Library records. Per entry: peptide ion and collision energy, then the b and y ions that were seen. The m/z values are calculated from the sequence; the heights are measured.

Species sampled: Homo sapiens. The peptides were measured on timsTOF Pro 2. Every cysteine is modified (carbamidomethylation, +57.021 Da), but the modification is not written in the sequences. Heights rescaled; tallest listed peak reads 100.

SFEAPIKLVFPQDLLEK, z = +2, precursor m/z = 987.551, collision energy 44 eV
276.1554   94 y2
389.2395   100 y3
435.1874   27 b4
502.3235   27 y4
532.2402   51 b5
617.3505   65 y5
645.3243   13 b6
842.4618   27 y7
886.5033   82 b8
985.5717   29 b9
989.5302   54 y8
1088.5986   56 y9
1132.6401   42 b10
1201.6827   40 y10
1329.7777   26 y11
1539.9146   13 y13

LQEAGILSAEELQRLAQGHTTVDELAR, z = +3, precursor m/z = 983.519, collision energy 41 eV
359.2401   85 y3
371.1925   100 b3
442.2296   39 b4
488.2827   68 y4
499.2511   36 b5
612.3351   59 b6
783.9210   68 y14++
904.4734   75 y8
926.0021   37 b17++
1033.5349   19 y18++
1069.0535   75 y19++
1112.5695   73 y20++
1169.1115   20 y21++
1225.6536   59 y22++
1254.1643   19 y23++
1254.6576   66 b12
1289.6829   20 y24++
1354.2041   68 y25++
1387.7196   17 b26++

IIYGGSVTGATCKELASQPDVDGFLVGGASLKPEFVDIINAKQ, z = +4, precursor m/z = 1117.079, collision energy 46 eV
227.1754   17 b2
504.2816   57 b5
591.3137   60 b6
686.4196   17 y6
719.3558   37 b14++
775.8978   17 b15++
791.4298   52 b8
811.4163   100 b16++
918.9617   37 b18++
1000.0648   97 y19++
1020.5360   15 b11
1074.5358   68 b21++
1159.6232   48 y22++
1266.6709   65 y24++
1308.6616   35 b13
1315.1973   78 y25++
1422.7426   49 y27++
1458.2611   66 y28++
1596.8159   18 b32++

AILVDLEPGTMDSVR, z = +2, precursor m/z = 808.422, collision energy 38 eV
274.1874   2 y2
298.2125   36 b3
361.2194   10 y3
397.2809   15 b4
476.2463   7 y4
512.3079   28 b5
607.2868   6 y5
625.3920   20 b6
708.3345   3 y6
754.4345   18 b7
765.3560   9 y7
851.4873   4 b8
862.4088   100 y8
991.4513   34 y9
1104.5354   23 y10
1219.5624   51 y11
1318.6307   13 y12
1431.7148   11 y13

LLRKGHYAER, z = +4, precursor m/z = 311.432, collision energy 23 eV
304.1616   12 y2
353.2296   49 b6++
375.1987   100 y3
538.2620   60 y4
675.3209   39 y5
732.3423   27 y6
860.4373   16 y7